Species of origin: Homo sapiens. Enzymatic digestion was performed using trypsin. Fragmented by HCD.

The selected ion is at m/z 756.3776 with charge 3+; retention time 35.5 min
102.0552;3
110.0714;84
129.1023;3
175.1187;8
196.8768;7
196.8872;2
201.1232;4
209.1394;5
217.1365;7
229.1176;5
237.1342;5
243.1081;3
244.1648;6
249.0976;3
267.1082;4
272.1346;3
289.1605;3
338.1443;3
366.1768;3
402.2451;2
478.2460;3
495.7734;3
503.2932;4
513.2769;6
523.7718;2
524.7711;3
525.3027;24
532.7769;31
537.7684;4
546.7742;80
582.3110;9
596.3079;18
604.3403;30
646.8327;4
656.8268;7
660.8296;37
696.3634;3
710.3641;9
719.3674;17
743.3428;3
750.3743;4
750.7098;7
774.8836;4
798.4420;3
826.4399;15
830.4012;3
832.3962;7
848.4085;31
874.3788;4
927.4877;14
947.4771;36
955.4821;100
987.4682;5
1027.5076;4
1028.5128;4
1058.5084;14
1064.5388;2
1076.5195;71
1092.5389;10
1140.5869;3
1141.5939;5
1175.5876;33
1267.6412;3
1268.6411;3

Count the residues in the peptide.
The peptide has 19 residues.

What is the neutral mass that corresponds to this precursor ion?
By the relation M = (m/z − 1.00728) × 3, M is 2266.111 Da.

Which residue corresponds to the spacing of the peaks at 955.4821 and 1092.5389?
The gap is 137.0568, which matches histidine (H), residue mass 137.0589.

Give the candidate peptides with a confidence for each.
  LQRDLEAEHVEVEDTTLNR (prob. 99%)

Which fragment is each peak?
102.06 (immonium E), 110.07 (immonium H), 175.12 (y(1)), 201.12 (DL-CO internal), 209.14 (HV-CO internal), 229.12 (DL internal), 237.13 (HV internal), 249.10 (EH-H2O internal), 267.11 (EH internal), 272.13 (y(2)-NH3), 289.16 (y(2)), 338.14 (AEH internal), 366.18 (EHV internal), 402.25 (y(3)), 478.25 (b(8)++), 503.29 (y(4)), 513.28 (b(4)), 537.77 (b(9)-H2O++), 546.77 (b(9)++), 596.31 (b(10)++), 604.34 (y(5)), 656.83 (y(11)++), 660.83 (b(11)++), 710.36 (b(12)++), 719.37 (y(6)), 750.37 (p-H2O+++), 750.71 (p-NH3+++), 774.88 (b(13)++), 798.44 (a(7)), 826.44 (b(7)), 830.40 (y(7)-H2O), 832.40 (b(14)++), 848.41 (y(7)), 927.49 (a(8)), 947.48 (y(8)), 955.48 (b(8)), 1058.51 (y(9)-H2O), 1064.54 (a(9)), 1076.52 (y(9)), 1092.54 (b(9)), 1175.59 (y(10))